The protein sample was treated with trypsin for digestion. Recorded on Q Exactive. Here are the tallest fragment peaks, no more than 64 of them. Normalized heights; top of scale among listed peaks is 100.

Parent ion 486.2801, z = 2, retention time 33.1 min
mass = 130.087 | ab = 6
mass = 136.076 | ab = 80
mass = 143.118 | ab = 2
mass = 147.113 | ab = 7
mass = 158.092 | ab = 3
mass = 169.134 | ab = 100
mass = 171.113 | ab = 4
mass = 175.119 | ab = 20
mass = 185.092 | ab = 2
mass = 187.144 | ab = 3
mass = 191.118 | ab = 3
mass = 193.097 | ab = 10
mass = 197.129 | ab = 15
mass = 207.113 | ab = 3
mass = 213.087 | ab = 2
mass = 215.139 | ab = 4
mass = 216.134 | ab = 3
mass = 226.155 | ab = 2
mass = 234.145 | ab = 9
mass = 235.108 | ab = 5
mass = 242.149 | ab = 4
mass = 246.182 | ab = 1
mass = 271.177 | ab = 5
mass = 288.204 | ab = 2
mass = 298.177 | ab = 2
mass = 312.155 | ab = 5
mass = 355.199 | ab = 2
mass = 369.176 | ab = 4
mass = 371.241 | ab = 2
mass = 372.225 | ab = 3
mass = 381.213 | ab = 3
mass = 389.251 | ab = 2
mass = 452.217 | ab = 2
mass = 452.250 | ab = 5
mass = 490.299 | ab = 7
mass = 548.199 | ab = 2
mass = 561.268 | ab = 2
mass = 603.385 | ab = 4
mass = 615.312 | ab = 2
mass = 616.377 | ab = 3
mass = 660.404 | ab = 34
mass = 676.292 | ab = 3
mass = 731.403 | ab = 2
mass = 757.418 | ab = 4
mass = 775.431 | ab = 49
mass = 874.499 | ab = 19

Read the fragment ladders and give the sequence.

From precursor m/z 486.2801 and charge 2+, the neutral mass comes to 970.546 Da.

Reading the y ions from the C-terminus, with water plus a proton (19.018) as the start:
y1 175.119: +156.101 = R
y2 288.204: +113.085 = L/I
y3 389.251: +101.047 = T
y4 490.299: +101.048 = T
y5 603.385: +113.086 = L/I
y6 660.404: +57.019 = G
y7 775.431: +115.027 = D
y8 874.499: +99.068 = V
From: last y ion; to: whole peptide (MH+); difference: 97.05 = P

The b ions, taken from the N-terminus, build up from a proton (1.007):
b2 197.129: +196.122 = possibly P + V (order not shown)
b3 312.155: +115.026 = D
b4 369.176: +57.021 = G

It matches PVDGLTTLR, which is 970.545 Da by calculation. These steps cannot tell L from I.

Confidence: 99%
Peak labels: 169.13 = a2, 775.43 = y7, 660.40 = y6, 175.12 = y1, 874.50 = y8, 197.13 = b2, 490.30 = y4, 312.16 = b3, 271.18 = y2-NH3, 171.11 = int. GL, 757.42 = y7-H2O, 369.18 = b4, 603.39 = y5, 215.14 = int. LT, 372.23 = y3-NH3, 187.14 = int. LT-CO, 158.09 = y1-NH3, 389.25 = y3, 288.20 = y2, 371.24 = y3-H2O, 143.12 = int. GL-CO